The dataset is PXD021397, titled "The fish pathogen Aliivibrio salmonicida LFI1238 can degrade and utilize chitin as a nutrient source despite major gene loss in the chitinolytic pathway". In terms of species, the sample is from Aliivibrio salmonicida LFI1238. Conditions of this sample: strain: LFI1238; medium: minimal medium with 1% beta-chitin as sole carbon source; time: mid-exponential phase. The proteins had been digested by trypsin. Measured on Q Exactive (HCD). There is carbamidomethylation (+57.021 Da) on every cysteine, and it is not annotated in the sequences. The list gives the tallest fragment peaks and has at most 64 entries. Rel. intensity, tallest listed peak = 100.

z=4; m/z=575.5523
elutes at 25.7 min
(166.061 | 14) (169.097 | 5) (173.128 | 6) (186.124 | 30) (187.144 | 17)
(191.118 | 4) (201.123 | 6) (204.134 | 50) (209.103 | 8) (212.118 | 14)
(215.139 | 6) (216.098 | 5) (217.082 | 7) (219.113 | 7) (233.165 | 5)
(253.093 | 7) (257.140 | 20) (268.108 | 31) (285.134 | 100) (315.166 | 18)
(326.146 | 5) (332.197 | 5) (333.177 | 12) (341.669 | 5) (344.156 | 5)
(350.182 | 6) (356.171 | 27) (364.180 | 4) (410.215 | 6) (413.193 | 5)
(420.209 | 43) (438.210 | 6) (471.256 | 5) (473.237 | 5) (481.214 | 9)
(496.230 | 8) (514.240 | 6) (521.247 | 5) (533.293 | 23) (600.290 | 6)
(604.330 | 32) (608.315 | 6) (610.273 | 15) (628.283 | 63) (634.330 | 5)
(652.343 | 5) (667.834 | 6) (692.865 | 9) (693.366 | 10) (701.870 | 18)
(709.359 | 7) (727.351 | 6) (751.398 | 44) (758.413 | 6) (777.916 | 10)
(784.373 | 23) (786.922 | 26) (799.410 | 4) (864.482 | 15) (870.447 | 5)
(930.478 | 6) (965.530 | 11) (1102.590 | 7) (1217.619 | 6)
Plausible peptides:
1. FHAGTNVGIGKDHTLFALSEGK (99%)
Elemental formula: C103H159N29O31
Cleavages seen: 18 of 21
Protein match: Large ribosomal subunit protein bL27 (rpmA, B6EL42)
Observed mass: 2298.180 Da
Order not shown by the fragments: F1-H2, G10-K11, G21-K22
Ions assigned:
(166.061 | 14)(?) (169.097 | 5)(?) (173.128 | 6)(int(LS-CO)) (186.124 | 30)(y2-H2O+) (187.144 | 17)(int(TL-CO))
(191.118 | 4)(int(FA-CO)) (201.123 | 6)(int(LS)) (204.134 | 50)(y2+) (209.103 | 8)(int(HA)) (212.118 | 14)(?)
(215.139 | 6)(int(TL)) (216.098 | 5)(int(TN)) (217.082 | 7)(int(SE)) (219.113 | 7)(int(FA)) (233.165 | 5)(?)
(253.093 | 7)(int(DH)) (257.140 | 20)(a2+) (268.108 | 31)(?) (285.134 | 100)(b2+) (315.166 | 18)(y3-H2O+)
(326.146 | 5)(?) (332.197 | 5)(int(LFA)) (333.177 | 12)(y3+) (341.669 | 5)(?) (344.156 | 5)(int(AGTN))
(350.182 | 6)(?) (356.171 | 27)(b3+) (364.180 | 4)(b7++) (410.215 | 6)(?) (413.193 | 5)(b4+)
(420.209 | 43)(y4+) (438.210 | 6)(int(GKDH)) (471.256 | 5)(?) (473.237 | 5)(?) (481.214 | 9)(?)
(496.230 | 8)(b5-H2O+) (514.240 | 6)(b5+) (521.247 | 5)(?) (533.293 | 23)(y5+) (600.290 | 6)(a6+)
(604.330 | 32)(y6+) (608.315 | 6)(?) (610.273 | 15)(b6-H2O+) (628.283 | 63)(b6+) (634.330 | 5)(?)
(652.343 | 5)(?) (667.834 | 6)(b13++) (692.865 | 9)(y13-H2O++) (693.366 | 10)(y13-H2O++ M+1) (701.870 | 18)(y13++)
(709.359 | 7)(?) (727.351 | 6)(b7+) (751.398 | 44)(y7+) (758.413 | 6)(y14++) (777.916 | 10)(y15-H2O++)
(784.373 | 23)(b8+) (786.922 | 26)(y15++) (799.410 | 4)(?) (864.482 | 15)(y8+) (870.447 | 5)(?)
(930.478 | 6)(?) (965.530 | 11)(y9+) (1102.590 | 7)(y10+) (1217.619 | 6)(y11+)